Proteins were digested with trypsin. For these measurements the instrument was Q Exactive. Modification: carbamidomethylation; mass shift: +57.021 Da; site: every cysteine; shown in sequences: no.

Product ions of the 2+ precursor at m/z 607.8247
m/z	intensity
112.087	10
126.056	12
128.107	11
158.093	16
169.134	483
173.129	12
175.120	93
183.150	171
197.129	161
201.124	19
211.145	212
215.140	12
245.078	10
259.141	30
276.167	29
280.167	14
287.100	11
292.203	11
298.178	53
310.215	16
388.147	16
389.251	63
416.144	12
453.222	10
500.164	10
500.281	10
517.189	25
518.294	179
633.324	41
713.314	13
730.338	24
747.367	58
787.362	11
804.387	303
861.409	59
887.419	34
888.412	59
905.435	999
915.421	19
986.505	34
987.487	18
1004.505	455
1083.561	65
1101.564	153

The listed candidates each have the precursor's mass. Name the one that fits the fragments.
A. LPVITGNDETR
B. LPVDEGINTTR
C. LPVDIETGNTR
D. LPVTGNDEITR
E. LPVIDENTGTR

Final answer: D, LPVTGNDEITR.

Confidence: confident, 99%
Peak annotations: 112.087 imm(R-NH3), 158.093 y1-NH3, 169.134 int PV-CO, 173.129 int VT-CO, 175.120 y1, 183.150 a2, 197.129 int PV, 201.124 int VT, 211.145 b2, 215.140 int IT, 245.078 int DE, 259.141 y2-NH3, 276.167 y2, 280.167 int PVT-H2O, 287.100 int GND, 292.203 b3-H2O, 298.178 int PVT, 310.215 b3, 388.147 int TGND, 389.251 y3, 416.144 int GNDE, 453.222 y8^2, 500.281 y4-H2O, 518.294 y4, 633.324 y5, 730.338 y6-NH3, 747.367 y6, 787.362 y7-NH3, 804.387 y7, 887.419 y8-H2O, 888.412 y8-NH3, 905.435 y8, 987.487 y9-NH3, 1004.505 y9, 1101.564 y10